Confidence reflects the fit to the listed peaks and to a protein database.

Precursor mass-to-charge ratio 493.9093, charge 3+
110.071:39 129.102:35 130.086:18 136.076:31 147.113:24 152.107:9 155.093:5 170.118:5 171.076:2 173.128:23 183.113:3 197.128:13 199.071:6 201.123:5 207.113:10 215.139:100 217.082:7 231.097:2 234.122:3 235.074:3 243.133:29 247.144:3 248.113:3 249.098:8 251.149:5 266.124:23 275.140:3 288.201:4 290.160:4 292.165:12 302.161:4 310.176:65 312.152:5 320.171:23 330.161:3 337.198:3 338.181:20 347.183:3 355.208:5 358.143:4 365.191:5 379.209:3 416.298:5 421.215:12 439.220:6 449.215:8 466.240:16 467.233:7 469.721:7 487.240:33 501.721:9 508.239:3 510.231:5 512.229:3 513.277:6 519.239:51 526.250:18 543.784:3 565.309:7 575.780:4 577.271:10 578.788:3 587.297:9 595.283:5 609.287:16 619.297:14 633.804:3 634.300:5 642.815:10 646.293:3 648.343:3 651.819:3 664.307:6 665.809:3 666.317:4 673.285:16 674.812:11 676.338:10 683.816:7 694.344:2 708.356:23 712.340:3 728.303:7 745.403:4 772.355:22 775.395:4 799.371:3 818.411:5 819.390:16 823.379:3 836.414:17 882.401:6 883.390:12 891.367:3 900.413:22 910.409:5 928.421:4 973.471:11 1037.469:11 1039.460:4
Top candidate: LESIHQVM[Oxidation]SEYK
Match confidence: 99%
Chemical formula: C64H102N16O22S
Cleavages seen: 11 of 11
Protein's organism: Homo sapiens
Fragment assignments:
* 215.139 = a2
* 310.176 = y2
* 519.239 = y8(2+)
* 110.071 = Imm-H
* 129.102 = y1-H2O
* 487.240 = y8-CH4SO(2+)
* 136.076 = Imm-Y
* 243.133 = b2
* 147.113 = y1
* 320.171 = internal-SIH-H2O
* 266.124 = internal-HQ
* 708.356 = y6-CH4SO
* 173.128 = internal-SI-CO
* 900.413 = y7
* 772.355 = y6
* 338.181 = internal-SIH
* 130.086 = y1-NH3
* 526.250 = y4
* 836.414 = y7-CH4SO
* 609.287 = y5-CH4SO
* 466.240 = internal-SIHQ
* 673.285 = y5
* 619.297 = y10(2+)
* 292.165 = y2-H2O
* 883.390 = y7-NH3
* 674.812 = y11-H2O(2+)
* 973.471 = y8-CH4SO
* 1037.469 = y8
* 587.297 = y10-CH4SO(2+)
* 217.082 = internal-ES
* 683.816 = y11(2+)
* 439.220 = y3
* 199.071 = internal-ES-H2O
* 882.401 = y7-H2O
* 251.149 = internal-IH
* 312.152 = b3-H2O
* 365.191 = internal-HQV
* 510.231 = y8-H2O(2+)
* 201.123 = internal-SI
* 575.780 = y9(2+)
* 651.819 = y11-CH4SO(2+)
* 183.113 = internal-SI-H2O
* 235.074 = internal-M[Oxidation]S
* 330.161 = b3
* 512.229 = internal-HQVM[Oxidation]
* 508.239 = y4-H2O
* 543.784 = y9-CH4SO(2+)
* 379.209 = internal-IHQ

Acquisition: Biological source: Homo sapiens. Peptides were produced with trypsin as the protease. The peptide ions were fragmented by HCD.